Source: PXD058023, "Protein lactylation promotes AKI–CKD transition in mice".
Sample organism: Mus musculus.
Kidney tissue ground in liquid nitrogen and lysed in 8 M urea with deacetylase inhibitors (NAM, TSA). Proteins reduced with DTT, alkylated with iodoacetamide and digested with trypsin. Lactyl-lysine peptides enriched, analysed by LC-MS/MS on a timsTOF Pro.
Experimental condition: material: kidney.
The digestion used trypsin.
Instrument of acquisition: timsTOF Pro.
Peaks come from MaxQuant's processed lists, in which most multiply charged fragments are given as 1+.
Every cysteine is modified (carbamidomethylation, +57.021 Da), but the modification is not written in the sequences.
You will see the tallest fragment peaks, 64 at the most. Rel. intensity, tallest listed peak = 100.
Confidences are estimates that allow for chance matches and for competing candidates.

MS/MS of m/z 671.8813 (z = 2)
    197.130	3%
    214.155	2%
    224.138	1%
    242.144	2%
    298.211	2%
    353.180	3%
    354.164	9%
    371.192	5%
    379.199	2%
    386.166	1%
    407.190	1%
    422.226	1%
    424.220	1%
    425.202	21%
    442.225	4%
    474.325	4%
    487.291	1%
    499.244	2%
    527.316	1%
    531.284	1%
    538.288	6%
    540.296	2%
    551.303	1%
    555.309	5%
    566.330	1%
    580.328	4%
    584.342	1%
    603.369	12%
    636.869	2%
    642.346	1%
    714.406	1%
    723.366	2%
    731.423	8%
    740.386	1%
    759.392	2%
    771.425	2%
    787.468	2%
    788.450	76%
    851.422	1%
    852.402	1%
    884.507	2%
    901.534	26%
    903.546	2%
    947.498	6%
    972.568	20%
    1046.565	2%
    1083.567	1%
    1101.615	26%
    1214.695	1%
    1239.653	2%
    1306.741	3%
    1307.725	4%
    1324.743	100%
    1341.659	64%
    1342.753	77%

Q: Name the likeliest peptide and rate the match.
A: QLEALGQEK[hydroxyisobutyryl]LK (high, 90%)

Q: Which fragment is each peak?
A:
214.16 → a2
224.14 → b2-H2O
353.18 → b3-H2O
354.16 → b3-NH3
371.19 → b3
424.22 → b4-H2O
425.20 → b4-NH3
442.23 → b4
474.33 → y3
527.32 → a5
538.29 → b5-NH3
551.30 → y9++
555.31 → b5
603.37 → y4
714.41 → y5-NH3
723.37 → b7-NH3
731.42 → y5
740.39 → b7
771.43 → y6-NH3
788.45 → y6
851.42 → b8-H2O
852.40 → b8-NH3
884.51 → y7-NH3
901.53 → y7
972.57 → y8
1083.57 → b9
1101.62 → y9
1214.70 → y10
1342.75 → precursor

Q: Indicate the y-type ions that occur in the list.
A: y3, y4, y5, y6, y7, y8, y9 and y10.

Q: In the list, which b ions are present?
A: b3, b4, b5, b7 and b9.